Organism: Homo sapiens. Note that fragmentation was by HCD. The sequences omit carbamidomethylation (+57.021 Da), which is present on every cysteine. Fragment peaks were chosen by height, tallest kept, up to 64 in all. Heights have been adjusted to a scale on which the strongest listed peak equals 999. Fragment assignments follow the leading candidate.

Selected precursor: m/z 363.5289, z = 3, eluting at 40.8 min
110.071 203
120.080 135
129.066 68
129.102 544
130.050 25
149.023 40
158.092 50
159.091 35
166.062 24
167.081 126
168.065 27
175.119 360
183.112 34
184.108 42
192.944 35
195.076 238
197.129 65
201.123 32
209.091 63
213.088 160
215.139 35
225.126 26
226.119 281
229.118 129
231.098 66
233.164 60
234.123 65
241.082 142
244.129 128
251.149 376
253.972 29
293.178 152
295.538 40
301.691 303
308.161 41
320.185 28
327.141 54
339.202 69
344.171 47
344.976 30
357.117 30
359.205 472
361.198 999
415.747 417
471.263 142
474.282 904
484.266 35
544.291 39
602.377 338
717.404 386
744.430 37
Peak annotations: 158.092 is y(1)-NH3 | 159.091 is imm W | 175.119 is y(1) | 201.123 is internal LD-CO | 229.118 is internal LD | 231.098 is a(2) | 241.082 is b(2)-H2O | 244.129 is internal DK | 293.178 is y(4)-NH3²⁺ | 301.691 is y(4)²⁺ | 344.171 is y(2)-NH3 | 359.205 is y(5)²⁺ | 361.198 is y(2) | 415.747 is y(6)²⁺ | 471.263 is y(7)-H2O²⁺ | 474.282 is y(3) | 602.377 is y(4) | 717.404 is y(5)
First choice: EELDKLWR 99%
Chemical formula: C49H77N13O15
Calculated mass: 1087.5662 Da
Precursor error: -1.2 ppm
Share of listed intensity explained: 62%
Bond coverage: 6 of 7
Protein: Alpha-2-macroglobulin receptor-associated protein (LRPAP1, P30533)
Protein positions: 167-174
Species: Homo sapiens
Order not fixed by the main ion series: none